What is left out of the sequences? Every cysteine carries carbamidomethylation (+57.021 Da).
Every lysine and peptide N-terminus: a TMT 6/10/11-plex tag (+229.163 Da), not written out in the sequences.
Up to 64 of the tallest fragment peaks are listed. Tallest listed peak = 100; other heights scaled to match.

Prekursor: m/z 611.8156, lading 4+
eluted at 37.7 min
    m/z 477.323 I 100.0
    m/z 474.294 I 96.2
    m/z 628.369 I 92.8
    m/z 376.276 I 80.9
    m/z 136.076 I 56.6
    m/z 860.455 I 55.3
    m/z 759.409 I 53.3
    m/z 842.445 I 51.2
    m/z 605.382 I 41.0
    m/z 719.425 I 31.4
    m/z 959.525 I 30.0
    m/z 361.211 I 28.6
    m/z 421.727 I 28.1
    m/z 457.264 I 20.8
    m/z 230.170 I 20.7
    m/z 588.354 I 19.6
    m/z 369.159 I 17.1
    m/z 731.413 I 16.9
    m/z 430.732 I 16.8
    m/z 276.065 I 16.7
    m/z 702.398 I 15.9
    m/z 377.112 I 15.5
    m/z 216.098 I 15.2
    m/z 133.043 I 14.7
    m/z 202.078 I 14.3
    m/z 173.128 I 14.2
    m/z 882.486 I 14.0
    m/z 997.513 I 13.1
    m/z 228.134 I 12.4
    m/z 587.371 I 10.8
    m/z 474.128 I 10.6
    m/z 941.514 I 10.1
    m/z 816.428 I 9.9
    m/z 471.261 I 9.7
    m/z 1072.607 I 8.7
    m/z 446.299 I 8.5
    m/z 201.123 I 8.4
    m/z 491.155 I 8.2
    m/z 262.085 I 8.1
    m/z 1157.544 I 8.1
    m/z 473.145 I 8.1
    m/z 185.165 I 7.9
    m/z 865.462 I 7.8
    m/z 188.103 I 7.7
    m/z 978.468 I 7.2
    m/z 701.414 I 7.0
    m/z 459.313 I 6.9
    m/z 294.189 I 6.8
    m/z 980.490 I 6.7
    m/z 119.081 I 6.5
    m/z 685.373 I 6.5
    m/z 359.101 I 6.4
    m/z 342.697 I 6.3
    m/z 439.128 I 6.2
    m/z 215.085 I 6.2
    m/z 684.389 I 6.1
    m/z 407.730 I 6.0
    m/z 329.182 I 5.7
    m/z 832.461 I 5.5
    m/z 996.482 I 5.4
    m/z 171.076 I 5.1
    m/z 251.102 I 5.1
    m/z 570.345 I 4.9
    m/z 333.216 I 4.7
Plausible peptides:
1. MLPGMTVINTCDYNQTK, 0.99
Formula: C99[13C]8H176N24[15N]2O32S3; Cleavages seen: 14 of 16; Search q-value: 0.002; Neutral mass: 2443.233 Da
Ions assigned:
133.043 imm C(cam)
136.076 imm Y
173.128 int TV-CO
188.103 int NT-CO
201.123 int TV
216.098 int NT
228.134 int IN
230.170 tag ion
262.085 int TC
276.065 int CD
294.189 y3-H2O++
329.182 int INT
333.216 a1
359.101 int TCD-H2O
361.211 b1
376.276 y1
377.112 int TCD
439.128 int CDY
446.299 a2
459.313 y2-H2O
474.294 b2
477.323 y2
491.155 int NTCD
587.371 y3-H2O
588.354 y3-NH3
605.382 y3
628.369 b4
701.414 y4-H2O
702.398 y4-NH3
719.425 y4
731.413 a5
759.409 b5
832.461 a6
842.445 b6-H2O
860.455 b6
865.462 y5-NH3
882.486 y5
941.514 b7-H2O
959.525 b7
980.490 y6-NH3
997.513 y6
1072.607 b8
1157.544 y7

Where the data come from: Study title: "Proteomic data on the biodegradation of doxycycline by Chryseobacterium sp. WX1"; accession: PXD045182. Species sampled: Chryseobacterium sp. P567. The sample: strain: WX1; material: cells; time: 24 h; medium: doxycycline degradation medium. The proteins underwent trypsin digestion. Run on Orbitrap Exploris 480, fragmented with HCD.